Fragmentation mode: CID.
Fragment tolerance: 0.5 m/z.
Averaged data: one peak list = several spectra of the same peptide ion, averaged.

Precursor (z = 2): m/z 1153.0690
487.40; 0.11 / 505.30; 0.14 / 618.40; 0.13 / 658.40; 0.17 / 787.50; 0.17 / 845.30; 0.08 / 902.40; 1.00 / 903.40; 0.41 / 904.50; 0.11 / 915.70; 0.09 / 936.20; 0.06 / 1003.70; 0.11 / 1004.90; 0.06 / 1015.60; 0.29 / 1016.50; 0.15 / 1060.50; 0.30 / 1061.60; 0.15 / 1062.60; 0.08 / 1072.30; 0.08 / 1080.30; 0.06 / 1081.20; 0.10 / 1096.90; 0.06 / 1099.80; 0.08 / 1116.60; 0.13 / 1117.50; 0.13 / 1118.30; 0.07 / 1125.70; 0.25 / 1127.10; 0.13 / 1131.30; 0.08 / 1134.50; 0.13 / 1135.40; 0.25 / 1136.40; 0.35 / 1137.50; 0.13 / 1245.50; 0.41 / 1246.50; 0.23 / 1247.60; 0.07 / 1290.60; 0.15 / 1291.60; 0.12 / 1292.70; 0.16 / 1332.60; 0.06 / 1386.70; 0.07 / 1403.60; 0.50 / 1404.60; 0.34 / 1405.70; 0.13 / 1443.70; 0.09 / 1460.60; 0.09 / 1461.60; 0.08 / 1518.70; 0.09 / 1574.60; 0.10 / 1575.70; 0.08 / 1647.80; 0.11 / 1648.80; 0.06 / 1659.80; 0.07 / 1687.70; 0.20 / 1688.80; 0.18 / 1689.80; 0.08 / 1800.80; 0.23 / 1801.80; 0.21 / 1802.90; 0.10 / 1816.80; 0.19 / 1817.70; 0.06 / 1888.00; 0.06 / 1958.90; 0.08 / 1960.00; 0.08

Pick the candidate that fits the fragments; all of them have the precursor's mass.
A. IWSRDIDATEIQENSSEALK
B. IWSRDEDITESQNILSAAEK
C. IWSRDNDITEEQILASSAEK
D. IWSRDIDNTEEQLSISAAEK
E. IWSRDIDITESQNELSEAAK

Final answer: B, IWSRDEDITESQNILSAAEK. Matches (b and y ions) = 7 for A, 24 for B, 8 for C, 12 for D and 10 for E.

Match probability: 99%
Peak assignments: 505.30: y5 | 618.40: y6 | 658.40: b5 | 787.50: b6 | 845.30: y8 | 902.40: b7 | 903.40: b7 isotope | 1003.70: y18++ | 1015.60: b8 | 1016.50: b8 isotope | 1060.50: y10 | 1061.60: y10 isotope | 1080.30: b19++ | 1096.90: y19++ | 1116.60: b9 | 1245.50: b10 | 1246.50: b10 isotope | 1290.60: y12 | 1291.60: y12 isotope | 1332.60: b11 | 1386.70: y13-NH3 | 1403.60: y13 | 1404.60: y13 isotope | 1443.70: b12-NH3 | 1460.60: b12 | 1461.60: b12 isotope | 1518.70: y14 | 1574.60: b13 | 1575.70: b13 isotope | 1647.80: y15 | 1648.80: y15 isotope | 1659.80: a14 | 1687.70: b14 | 1688.80: b14 isotope | 1800.80: b15 | 1801.80: b15 isotope | 1888.00: b16 | 1958.90: b17 | 1960.00: b17 isotope